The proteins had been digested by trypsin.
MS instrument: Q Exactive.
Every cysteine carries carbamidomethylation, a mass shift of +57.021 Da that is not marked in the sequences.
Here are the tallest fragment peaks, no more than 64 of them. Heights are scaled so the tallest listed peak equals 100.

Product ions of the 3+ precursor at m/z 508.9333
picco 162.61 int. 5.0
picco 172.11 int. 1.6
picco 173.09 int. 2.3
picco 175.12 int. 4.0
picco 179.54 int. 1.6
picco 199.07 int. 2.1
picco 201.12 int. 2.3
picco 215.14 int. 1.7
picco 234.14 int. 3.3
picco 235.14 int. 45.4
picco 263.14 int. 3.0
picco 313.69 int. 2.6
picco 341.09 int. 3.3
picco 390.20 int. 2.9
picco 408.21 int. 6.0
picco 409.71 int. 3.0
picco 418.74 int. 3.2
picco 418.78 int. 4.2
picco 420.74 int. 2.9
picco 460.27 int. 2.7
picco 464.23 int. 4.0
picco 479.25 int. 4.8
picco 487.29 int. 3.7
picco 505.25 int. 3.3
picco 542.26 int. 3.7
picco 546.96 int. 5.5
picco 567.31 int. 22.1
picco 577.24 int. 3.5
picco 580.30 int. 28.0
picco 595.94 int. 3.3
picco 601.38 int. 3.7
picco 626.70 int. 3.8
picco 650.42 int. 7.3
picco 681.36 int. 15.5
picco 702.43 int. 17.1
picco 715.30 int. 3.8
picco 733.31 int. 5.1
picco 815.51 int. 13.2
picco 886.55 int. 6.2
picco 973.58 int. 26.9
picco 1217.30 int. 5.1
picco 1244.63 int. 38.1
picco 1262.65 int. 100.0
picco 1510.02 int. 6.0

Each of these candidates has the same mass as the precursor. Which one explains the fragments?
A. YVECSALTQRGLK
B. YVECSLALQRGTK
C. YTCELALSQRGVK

A
Matched b and y fragment ions: 10 for A, 8 for B and 1 for C.

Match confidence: almost certain, 99%
Peaks accounted for: 1262.65 = y11, 235.14 = a2, 1244.63 = y11-H2O, 973.58 = y9, 567.31 = y10 2+, 702.43 = y6, 681.36 = y12 2+, 815.51 = y7, 886.55 = y8, 487.29 = y9 2+, 601.38 = y5, 263.14 = b2, 215.14 = internal LT